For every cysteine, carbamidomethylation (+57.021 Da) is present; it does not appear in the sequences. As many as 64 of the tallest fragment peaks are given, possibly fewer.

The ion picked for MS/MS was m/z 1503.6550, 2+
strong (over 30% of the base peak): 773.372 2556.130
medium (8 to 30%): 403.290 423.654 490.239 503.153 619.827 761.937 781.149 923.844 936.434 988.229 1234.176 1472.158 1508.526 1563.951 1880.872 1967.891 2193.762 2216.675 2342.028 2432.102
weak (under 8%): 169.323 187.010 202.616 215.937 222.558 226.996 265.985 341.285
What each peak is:
490.239 → y_3
773.372 → y_5
936.434 → y_6
1880.872 → y_14
1967.891 → y_15
Candidate peptides:
1. DVSGAM[Oxidation]PDSYSPQYVEAAWYPWWER, possible
Observed mass: 3005.295 Da

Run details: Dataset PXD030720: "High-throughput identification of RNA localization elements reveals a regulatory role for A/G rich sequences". This one is from Mus musculus. Conditions of this sample: material: RNA pull-down eluate from differentiated neuronal cell lysate; extract: desthiobiotinylated RNA affinity purification. The proteins underwent trypsin digestion. Source instrument: Q Exactive HF. Where isotope peaks gave a fragment's charge, it was converted to its singly charged m/z.